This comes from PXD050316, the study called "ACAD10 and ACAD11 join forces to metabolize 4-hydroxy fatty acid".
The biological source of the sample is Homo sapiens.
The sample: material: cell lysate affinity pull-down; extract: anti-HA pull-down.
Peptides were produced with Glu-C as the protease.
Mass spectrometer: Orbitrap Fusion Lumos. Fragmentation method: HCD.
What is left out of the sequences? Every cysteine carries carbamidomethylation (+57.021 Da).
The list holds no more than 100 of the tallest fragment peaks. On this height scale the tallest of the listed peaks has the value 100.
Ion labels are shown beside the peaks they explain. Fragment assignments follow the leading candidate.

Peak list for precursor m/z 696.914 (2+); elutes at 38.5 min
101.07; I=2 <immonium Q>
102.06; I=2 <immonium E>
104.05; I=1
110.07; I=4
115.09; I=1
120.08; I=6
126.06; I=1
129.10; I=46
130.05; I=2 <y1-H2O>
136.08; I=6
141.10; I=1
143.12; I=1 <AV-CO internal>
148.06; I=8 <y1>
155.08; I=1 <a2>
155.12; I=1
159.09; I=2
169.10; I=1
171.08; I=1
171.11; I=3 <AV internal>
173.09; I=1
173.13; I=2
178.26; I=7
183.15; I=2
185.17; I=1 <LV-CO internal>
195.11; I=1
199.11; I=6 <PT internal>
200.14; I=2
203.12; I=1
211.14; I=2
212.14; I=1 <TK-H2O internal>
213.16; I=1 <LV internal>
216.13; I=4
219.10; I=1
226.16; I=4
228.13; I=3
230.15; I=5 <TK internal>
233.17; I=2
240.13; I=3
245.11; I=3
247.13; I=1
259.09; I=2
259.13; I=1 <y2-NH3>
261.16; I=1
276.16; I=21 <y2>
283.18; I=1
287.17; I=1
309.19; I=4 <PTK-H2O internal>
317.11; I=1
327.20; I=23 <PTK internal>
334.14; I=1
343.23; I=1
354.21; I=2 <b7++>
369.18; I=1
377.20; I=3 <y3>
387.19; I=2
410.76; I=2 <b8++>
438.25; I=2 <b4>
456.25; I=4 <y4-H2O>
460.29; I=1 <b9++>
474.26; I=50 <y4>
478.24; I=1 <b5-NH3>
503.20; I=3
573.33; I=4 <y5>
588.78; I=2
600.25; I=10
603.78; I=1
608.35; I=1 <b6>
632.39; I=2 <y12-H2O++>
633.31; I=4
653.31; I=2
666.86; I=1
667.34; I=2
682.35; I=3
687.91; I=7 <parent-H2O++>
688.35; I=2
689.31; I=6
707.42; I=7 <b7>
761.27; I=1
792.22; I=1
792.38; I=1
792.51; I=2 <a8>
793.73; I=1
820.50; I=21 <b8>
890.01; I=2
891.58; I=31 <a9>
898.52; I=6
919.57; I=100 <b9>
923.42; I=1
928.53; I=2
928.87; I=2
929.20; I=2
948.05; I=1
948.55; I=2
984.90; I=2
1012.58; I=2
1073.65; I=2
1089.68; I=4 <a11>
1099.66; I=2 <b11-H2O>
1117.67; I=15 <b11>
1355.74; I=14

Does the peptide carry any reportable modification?
Yes. Present: cyclisation to pyroglutamate on the N-terminus.

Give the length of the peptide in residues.
It contains 13 residues.

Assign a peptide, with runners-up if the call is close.
(-17.03)-QAVRGLVLVPTKE (prob. 0.99)